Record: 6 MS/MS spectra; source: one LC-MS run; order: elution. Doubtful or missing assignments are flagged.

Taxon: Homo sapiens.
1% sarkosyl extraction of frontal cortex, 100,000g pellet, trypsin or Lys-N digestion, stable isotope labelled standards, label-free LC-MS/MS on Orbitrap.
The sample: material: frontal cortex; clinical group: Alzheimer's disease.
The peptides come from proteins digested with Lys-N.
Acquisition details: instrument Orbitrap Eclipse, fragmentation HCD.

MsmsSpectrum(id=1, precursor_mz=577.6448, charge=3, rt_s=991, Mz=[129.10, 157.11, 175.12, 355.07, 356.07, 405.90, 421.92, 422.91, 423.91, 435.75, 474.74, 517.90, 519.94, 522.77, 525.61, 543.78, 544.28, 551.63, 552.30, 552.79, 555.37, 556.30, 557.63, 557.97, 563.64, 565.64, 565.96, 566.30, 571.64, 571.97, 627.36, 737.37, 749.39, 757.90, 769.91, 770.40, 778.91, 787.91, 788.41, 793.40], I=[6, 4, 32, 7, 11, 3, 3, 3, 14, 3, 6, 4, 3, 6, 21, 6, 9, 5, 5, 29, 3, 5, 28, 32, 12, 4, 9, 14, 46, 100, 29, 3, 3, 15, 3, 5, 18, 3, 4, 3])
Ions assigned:
175.12: y1
552.79: y10++
627.36: b6
435.75: b8++
778.91: b15++
157.11: y1-H2O
543.78: y10-H2O++
544.28: y10-NH3++
793.40: y15-NH3++
769.91: b15-H2O++
770.40: b15-NH3++
571.64: p-H2O+++
571.97: p-NH3+++
Sequence: KLGGRDSRSGSPMARR 60%

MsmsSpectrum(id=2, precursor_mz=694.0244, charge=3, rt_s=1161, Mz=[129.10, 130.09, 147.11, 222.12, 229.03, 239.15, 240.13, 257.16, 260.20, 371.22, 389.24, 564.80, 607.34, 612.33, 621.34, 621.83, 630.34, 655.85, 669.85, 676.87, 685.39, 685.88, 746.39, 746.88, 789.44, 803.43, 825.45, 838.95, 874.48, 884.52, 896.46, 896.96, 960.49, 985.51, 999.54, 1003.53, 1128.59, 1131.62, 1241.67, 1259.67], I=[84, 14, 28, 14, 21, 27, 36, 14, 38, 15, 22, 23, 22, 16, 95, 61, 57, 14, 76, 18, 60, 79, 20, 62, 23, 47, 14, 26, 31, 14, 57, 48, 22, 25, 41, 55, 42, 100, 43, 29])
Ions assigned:
669.85: b12++
746.88: b14++
803.43: b15++
838.95: b16++
896.46: b17++
960.49: b18++
Sequence: KTRSSRHTQGAQPGLADQAA 90%
Elemental formula: C84H142N32O30 | Matched intensity: 19% | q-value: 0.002

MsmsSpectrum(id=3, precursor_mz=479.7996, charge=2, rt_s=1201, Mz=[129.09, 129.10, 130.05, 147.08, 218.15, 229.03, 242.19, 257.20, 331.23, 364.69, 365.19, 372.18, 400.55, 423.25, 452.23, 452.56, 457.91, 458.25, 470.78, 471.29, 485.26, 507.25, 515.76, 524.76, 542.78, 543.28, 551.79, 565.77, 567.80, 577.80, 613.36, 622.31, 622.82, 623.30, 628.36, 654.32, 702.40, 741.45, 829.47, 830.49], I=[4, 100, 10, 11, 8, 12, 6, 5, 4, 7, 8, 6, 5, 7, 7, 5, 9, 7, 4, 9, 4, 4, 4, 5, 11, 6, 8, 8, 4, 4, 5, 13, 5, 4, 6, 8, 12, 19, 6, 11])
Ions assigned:
218.15: y2
331.23: y3
702.40: y6
830.49: y7
257.20: b2
628.36: b5
741.45: b6
470.78: p-H2O++
471.29: p-NH3++
Sequence: KKLEELKA 65%; KKIEELKA 5%

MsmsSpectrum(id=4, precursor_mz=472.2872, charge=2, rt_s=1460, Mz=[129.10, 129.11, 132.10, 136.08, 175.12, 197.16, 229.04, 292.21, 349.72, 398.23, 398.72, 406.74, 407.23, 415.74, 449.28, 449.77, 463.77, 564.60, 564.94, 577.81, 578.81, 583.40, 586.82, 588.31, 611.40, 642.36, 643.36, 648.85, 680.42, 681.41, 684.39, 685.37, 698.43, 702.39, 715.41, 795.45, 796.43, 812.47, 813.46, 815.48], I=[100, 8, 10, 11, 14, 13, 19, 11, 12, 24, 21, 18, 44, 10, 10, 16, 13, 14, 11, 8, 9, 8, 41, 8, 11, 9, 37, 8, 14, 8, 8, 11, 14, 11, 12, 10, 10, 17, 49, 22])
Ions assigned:
132.10: y1
702.39: y6
815.48: y7
611.40: b5
698.43: b6
349.72: b6++
812.47: b7
406.74: b7++
684.39: y6-H2O
685.37: y6-NH3
680.42: b6-H2O
681.41: b6-NH3
795.45: b7-NH3
398.23: b7-NH3++
583.40: a5
463.77: p-NH3++
129.11: immonium R
Sequence: KLRNVSNL 95%
Elemental formula: C40H74N14O12 | Matched intensity: 31% | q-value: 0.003

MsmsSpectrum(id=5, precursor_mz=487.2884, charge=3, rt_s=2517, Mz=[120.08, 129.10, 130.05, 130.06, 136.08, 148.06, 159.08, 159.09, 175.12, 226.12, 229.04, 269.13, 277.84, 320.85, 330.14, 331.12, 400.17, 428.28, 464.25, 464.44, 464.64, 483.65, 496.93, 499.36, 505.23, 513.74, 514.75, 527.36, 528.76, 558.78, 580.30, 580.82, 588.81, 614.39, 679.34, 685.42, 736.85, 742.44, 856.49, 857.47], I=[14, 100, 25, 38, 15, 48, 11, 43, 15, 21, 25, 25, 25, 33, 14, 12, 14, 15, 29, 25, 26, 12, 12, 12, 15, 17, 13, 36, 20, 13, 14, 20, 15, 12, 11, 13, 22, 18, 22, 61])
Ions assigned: nothing assigned
Sequence: no reliable match

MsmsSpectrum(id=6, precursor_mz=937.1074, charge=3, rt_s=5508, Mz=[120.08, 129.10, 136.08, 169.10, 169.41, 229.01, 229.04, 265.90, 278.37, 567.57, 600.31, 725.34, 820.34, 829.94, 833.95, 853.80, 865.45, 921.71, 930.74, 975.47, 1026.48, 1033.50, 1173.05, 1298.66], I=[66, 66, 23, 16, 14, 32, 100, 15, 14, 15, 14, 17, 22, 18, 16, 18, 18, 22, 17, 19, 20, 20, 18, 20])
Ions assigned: nothing assigned
Sequence: none found